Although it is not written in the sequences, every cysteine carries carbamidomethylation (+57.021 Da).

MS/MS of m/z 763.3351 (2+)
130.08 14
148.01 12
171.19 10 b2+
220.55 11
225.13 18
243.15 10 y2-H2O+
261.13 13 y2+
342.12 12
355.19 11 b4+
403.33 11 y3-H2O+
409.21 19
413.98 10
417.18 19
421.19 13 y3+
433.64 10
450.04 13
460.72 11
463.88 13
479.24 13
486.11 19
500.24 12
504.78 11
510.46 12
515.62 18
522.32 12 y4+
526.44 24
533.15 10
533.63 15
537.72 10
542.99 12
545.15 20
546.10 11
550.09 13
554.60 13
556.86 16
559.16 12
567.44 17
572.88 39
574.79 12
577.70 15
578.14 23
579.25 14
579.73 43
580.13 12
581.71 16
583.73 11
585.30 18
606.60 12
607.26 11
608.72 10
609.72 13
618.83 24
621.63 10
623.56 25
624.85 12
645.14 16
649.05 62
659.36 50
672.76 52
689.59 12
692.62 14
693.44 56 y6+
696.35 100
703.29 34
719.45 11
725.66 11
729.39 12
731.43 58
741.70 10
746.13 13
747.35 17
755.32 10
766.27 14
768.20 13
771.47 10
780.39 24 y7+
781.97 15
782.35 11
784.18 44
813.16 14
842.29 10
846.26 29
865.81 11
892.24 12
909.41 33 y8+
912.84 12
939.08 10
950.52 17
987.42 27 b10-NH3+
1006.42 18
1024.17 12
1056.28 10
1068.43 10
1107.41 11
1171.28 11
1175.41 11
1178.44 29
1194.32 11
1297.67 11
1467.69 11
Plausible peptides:
1. GILAM(+15.99)DESNGTCNK [fairly high]
Mods: oxidation on M5
Elemental formula: C59H100N18O25S2
Theoretical neutral mass: 1524.6548 Da
Share of listed intensity explained: 12%
Source protein: Probable fructose-bisphosphate aldolase class 1 (Tery_1687, Q114W6)
Organism: Trichodesmium erythraeum

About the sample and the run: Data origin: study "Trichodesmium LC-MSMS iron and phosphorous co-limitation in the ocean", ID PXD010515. The sample comes from Trichodesmium erythraeum IMS101. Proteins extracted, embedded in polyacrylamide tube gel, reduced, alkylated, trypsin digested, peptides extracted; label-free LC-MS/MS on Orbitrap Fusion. The sample: strain: IMS101. The proteins had been digested by trypsin. Acquired on Orbitrap Fusion. Low-resolution MS/MS; allow 0.5 m/z on fragment masses.